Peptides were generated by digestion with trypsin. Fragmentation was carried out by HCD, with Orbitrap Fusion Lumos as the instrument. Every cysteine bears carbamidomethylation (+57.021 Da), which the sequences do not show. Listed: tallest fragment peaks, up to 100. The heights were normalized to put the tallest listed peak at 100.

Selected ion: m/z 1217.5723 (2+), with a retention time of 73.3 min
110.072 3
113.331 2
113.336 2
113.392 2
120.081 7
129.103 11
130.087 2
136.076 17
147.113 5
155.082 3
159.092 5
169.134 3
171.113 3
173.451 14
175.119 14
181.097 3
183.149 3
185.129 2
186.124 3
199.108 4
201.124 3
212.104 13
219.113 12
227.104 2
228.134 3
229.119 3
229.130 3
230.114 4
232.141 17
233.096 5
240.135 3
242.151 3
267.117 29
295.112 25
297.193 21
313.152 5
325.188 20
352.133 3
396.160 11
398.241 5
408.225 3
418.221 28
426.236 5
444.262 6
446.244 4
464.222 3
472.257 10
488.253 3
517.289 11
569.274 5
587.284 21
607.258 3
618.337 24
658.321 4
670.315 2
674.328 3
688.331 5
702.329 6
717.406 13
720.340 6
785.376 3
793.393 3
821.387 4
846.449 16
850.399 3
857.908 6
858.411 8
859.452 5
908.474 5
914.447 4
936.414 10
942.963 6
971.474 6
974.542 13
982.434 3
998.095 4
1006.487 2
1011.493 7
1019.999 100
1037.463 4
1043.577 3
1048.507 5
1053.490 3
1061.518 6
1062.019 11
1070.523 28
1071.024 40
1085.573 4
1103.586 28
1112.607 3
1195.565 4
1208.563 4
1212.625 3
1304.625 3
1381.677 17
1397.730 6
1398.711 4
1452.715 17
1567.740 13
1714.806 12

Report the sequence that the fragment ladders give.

The neutral mass calculated from the precursor m/z 1217.5723 and charge 2+ is 2433.130 Da.

Reading the y ions from the C-terminus, with water plus a proton (19.018) as the start:
y1 175.119: +156.101 = R
y2 232.141: +57.022 = G
y3 418.221: +186.080 = W
y4 517.289: +99.068 = V
y5 618.337: +101.048 = T
y6 717.406: +99.069 = V
y7 846.449: +129.043 = E
y8 974.542: +128.093 = K
y9 1103.586: +129.044 = E
y11 1381.677: +278.091 = a gap, perhaps D + Y, or F + M, or M + M(+15.99)
y12 1452.715: +71.038 = A
y13 1567.740: +115.025 = D
y14 1714.806: +147.066 = F
Intact peptide (MH+) less the final y ion: 719.33 = a gap (residues unknown)

For the b series, read from the N-terminus and start from a proton (1.007):
b2 295.112: +294.105 = a gap, perhaps F + M(+15.99), or M + Y
b3 396.160: +101.048 = T
b 607.258: +211.098 = a gap, perhaps N + P
b 720.340: +113.082 = L/I
b 982.434: +262.094 = a gap, perhaps D + F, or M + M

The steps fix [294.105 Da]T[211.098 Da]LFDA[278.091 Da]EKEVTVWGR, where a mass stands for residues that they leave open. Read L as L or I.

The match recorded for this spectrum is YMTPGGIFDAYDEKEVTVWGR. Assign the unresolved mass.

YM accounts for the 294.105 gap (calc. 294.104).
PGG accounts for the 211.098 gap (calc. 211.096).
YD accounts for the 278.091 gap (calc. 278.090).
Whole peptide: calculated 2433.131 Da, measured 2433.130.

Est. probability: 0.99
Marked peaks:
mz,ion
120.081,imm. F
136.076,imm. Y
155.082,internal PG
159.092,imm. W
171.113,internal GI
175.119,y1
181.097,internal TP-H2O
199.108,internal TP
201.124,internal VT
212.104,internal PGG
228.134,internal GGI
229.119,internal EV
232.141,y2
233.096,internal MT
267.117,a2
295.112,b2
313.152,internal TPGG
325.188,internal PGGI
396.160,b3
418.221,y3
472.257,internal PGGIF
517.289,y4
587.284,internal PGGIFD
607.258,b6
618.337,y5
702.329,b7-H2O
717.406,y6
720.340,b7
846.449,y7
857.908,y14(2+)
858.411,y14(2+) iso1
914.447,y15(2+)
942.963,y16(2+)
971.474,y17(2+)
974.542,y8
982.434,b9
1011.493,y18-NH3(2+)
1019.999,y18(2+)
1061.518,y19-H2O(2+)
1062.019,y19-NH3(2+)
1070.523,y19(2+)
1071.024,y19(2+) iso1
1085.573,y9-H2O
1103.586,y9
1208.563,p-H2O(2+)
1381.677,y11
1452.715,y12
1567.740,y13
1714.806,y14